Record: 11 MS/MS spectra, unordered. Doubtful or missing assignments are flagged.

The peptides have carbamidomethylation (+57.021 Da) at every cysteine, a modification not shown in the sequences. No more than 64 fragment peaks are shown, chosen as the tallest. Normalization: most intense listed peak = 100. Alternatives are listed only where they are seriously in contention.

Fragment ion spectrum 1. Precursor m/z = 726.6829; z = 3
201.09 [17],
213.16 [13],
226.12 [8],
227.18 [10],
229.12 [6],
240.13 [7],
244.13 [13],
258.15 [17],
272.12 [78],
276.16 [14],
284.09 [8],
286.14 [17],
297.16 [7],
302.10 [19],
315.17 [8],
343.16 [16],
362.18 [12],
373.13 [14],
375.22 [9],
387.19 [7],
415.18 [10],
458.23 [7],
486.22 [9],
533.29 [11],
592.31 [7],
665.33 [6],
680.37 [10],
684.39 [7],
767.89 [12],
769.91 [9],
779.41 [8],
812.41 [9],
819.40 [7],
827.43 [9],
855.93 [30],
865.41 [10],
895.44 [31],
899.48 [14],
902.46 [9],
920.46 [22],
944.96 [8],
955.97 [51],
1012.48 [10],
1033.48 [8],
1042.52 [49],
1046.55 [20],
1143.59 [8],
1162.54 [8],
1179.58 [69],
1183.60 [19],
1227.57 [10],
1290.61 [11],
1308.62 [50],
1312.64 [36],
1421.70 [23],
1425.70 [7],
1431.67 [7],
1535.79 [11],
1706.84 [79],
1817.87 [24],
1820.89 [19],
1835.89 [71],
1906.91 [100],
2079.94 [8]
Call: GDVAEGDLIEHFSQFGTVEK, probability 99%
Calculated monoisotopic mass: 2177.0277 Da | Matched intensity: 62% | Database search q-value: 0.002 | Order not fixed by the main ion series: G1-V3, G6-L8, F12-Q14, G16-T17, E19-K20
Annotation: 201.09 -> int. AE, 227.18 -> int. LI, 229.12 -> int. DL, 244.13 -> a3, 258.15 -> y2-H2O, 272.12 -> b3, 276.16 -> y2, 284.09 -> int. EGD-H2O, 286.14 -> int. DVA, 302.10 -> int. EGD, 315.17 -> a4, 343.16 -> b4, 373.13 -> int. AEGD, 375.22 -> y3, 387.19 -> int. GTVE, 415.18 -> int. DVAE, 533.29 -> y5, 680.37 -> y6, 944.96 -> y17-H2O++, 1042.52 -> y9, 1179.58 -> y10, 1290.61 -> y11-H2O, 1308.62 -> y11, 1421.70 -> y12, 1706.84 -> y15, 1817.87 -> y16-H2O, 1835.89 -> y16, 1906.91 -> y17

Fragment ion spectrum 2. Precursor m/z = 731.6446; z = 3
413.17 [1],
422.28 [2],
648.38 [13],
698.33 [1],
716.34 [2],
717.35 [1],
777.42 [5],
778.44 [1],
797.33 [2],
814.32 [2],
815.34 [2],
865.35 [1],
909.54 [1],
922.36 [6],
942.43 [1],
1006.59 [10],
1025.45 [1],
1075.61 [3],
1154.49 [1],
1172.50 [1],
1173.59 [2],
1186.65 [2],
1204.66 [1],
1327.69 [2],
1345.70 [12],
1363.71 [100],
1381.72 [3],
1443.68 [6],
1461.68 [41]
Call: ESEDKPEIEDVGSDEEEEK, probability 60%
Annotation: 797.33 -> b7-H2O, 815.34 -> b7, 865.35 -> y7, 922.36 -> y8, 1154.49 -> b10-H2O, 1172.50 -> b10

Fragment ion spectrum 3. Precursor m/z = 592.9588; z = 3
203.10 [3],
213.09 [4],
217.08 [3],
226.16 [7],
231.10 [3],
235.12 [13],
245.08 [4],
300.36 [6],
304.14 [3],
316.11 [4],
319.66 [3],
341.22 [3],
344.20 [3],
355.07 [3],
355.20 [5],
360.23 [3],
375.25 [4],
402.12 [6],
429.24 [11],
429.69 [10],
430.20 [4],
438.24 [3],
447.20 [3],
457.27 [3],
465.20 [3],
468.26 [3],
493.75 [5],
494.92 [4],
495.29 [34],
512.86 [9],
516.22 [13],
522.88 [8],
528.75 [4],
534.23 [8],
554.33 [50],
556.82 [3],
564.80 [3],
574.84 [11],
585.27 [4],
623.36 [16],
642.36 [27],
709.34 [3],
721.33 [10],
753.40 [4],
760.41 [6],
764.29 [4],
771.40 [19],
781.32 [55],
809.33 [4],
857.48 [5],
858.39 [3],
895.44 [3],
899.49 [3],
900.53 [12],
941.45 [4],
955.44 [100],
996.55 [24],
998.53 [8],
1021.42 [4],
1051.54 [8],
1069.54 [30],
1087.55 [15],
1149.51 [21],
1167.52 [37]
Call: RGEEGHDPKEPEQLR, probability 85%
Calculated monoisotopic mass: 1775.8551 Da | Matched intensity: 20% | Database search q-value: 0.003 | Order not fixed by the main ion series: R1-D7, P11-R15
Annotation: 642.36 -> y5, 709.34 -> y12-NH3++, 753.40 -> y6-H2O, 764.29 -> b7-NH3, 771.40 -> y6, 781.32 -> b7, 899.49 -> y7, 996.55 -> y8

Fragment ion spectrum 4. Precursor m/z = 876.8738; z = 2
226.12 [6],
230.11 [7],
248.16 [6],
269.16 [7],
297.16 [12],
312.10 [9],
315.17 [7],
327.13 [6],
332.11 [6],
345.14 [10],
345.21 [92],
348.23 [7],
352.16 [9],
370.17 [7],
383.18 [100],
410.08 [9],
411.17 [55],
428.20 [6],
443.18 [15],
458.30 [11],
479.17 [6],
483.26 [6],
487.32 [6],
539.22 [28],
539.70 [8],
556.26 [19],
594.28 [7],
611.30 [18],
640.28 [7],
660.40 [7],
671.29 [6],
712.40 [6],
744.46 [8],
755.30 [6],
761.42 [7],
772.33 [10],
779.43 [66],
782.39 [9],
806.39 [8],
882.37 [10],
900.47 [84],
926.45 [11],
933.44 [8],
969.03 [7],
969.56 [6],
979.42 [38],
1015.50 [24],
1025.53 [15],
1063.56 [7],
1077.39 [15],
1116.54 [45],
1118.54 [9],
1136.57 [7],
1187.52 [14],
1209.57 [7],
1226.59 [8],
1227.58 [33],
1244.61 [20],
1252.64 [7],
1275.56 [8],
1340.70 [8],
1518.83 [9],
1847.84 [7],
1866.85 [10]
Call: not identified

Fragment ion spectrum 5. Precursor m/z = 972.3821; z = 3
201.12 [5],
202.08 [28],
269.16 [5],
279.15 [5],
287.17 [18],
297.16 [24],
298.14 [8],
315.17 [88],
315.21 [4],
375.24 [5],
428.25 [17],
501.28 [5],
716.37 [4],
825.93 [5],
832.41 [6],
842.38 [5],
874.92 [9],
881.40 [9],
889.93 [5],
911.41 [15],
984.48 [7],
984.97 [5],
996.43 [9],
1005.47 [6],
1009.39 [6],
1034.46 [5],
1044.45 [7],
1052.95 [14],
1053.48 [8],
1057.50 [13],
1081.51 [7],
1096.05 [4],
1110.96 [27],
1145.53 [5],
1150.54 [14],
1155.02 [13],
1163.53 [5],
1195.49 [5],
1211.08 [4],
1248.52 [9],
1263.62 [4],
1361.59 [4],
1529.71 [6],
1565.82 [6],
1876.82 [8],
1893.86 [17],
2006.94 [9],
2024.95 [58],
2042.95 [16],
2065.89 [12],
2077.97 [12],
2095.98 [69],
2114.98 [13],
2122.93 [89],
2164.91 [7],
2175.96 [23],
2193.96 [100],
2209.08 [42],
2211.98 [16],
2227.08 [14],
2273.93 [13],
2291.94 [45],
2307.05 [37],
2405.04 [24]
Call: unassigned

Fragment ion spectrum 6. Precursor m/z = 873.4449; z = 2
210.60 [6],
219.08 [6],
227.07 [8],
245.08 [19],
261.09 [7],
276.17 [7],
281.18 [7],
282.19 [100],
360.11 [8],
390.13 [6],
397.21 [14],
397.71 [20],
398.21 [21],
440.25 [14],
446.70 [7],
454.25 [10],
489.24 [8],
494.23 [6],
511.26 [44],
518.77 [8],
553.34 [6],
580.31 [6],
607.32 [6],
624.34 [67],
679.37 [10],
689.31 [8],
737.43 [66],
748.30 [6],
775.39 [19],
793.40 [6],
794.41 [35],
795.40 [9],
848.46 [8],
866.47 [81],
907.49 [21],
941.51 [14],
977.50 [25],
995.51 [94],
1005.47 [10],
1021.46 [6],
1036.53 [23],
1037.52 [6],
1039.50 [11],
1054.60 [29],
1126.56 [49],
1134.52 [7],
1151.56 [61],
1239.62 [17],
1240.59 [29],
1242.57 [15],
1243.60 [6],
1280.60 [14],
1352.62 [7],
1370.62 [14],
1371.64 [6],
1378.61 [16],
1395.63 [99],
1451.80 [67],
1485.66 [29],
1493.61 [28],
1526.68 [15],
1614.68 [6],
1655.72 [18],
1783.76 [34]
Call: unidentified

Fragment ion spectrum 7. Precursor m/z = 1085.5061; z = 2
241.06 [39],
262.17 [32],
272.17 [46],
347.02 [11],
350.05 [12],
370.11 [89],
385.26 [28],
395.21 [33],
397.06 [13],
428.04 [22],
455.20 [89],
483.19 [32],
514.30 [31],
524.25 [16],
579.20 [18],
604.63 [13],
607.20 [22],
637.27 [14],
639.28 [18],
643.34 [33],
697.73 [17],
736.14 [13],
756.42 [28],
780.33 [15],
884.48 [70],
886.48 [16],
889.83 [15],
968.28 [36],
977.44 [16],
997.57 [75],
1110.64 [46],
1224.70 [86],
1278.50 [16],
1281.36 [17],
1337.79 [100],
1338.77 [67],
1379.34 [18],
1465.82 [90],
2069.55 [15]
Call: CS(ph)S(ph)PLQLNLLQLEELPR, probability 99%
Calculated monoisotopic mass: 2168.9942 Da | Matched intensity: 49% | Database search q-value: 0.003 | Order not fixed by the main ion series: C1-L5, P16-R17
Annotation: 272.17 -> y2, 385.26 -> y3, 397.06 -> b3-H3PO4, 514.30 -> y4, 607.20 -> b5-H3PO4, 643.34 -> y5, 756.42 -> y6, 884.48 -> y7, 997.57 -> y8, 1110.64 -> y9, 1224.70 -> y10, 1337.79 -> y11, 1465.82 -> y12

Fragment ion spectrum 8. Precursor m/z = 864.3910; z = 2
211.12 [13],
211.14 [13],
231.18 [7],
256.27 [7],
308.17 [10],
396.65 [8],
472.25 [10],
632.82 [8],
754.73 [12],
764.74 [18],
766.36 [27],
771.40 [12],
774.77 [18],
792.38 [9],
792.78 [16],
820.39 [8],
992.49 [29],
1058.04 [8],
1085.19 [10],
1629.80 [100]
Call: GSKGYQGNSGAPGS(ph)PGVK, probability 30%; GSKGYQGNS(ph)GAPGSPGVK, probability 5%
These differ only in where the modification sits.
Annotation for the leading candidate: 792.38 -> b8

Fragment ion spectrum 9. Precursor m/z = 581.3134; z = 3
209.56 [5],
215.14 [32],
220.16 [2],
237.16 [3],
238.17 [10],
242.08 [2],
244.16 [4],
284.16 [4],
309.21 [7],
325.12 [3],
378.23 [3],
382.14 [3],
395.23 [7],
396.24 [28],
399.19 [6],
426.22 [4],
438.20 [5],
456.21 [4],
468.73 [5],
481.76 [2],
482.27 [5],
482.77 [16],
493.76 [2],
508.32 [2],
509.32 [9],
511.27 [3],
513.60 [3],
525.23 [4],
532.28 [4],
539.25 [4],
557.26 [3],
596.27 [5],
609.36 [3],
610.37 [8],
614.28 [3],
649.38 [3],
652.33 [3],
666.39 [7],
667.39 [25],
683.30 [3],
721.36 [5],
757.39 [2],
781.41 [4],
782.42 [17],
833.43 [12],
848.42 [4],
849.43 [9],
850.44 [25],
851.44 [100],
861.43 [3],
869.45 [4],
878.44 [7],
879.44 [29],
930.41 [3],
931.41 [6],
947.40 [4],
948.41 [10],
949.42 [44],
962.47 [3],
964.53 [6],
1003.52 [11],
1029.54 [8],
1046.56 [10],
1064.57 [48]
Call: unidentified

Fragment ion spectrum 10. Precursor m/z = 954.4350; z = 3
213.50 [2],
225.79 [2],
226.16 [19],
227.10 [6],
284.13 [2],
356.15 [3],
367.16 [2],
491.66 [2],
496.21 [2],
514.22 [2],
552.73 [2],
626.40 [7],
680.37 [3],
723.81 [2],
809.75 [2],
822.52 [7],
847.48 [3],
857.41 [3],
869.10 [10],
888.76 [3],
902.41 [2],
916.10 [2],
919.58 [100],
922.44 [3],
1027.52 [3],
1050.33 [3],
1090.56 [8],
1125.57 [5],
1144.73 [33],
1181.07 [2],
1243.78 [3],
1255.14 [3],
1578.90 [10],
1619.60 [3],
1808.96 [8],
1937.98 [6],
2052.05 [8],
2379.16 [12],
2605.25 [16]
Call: unidentified

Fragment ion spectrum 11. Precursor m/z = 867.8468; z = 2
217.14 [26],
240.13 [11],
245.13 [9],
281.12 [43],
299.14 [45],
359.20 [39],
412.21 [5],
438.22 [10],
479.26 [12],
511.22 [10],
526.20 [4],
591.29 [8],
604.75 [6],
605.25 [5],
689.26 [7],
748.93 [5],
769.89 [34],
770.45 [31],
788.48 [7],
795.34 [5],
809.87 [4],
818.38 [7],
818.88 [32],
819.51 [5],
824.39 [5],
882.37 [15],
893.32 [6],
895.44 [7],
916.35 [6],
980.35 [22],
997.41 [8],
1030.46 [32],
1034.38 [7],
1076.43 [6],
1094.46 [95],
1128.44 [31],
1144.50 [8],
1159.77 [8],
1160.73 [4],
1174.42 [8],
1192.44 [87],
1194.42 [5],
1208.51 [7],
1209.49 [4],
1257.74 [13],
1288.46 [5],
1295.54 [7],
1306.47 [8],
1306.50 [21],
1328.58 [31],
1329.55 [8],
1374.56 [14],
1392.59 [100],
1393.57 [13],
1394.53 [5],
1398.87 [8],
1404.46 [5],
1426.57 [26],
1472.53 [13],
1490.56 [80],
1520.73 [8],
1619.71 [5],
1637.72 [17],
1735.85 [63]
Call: unidentified

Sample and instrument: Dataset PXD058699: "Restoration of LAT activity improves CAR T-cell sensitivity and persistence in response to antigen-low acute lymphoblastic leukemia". The sample was taken from Homo sapiens. The study asks why CD22BBz CAR T-cells respond poorly to antigen-low leukemia, using SILAC phosphoproteomics. CD22BBz CAR Jurkat cells were co-incubated for 15 minutes with NALM6 cells expressing wild-type or low CD22. Heavy and light CAR-Jurkat cells were mixed per replicate, with label-flip in two of four replicates. Protein cleavage by trypsin. What were the spectra measured on? Q Exactive HF-X. Fragment peaks have been charge-reduced to 1+ wherever their charge could be determined.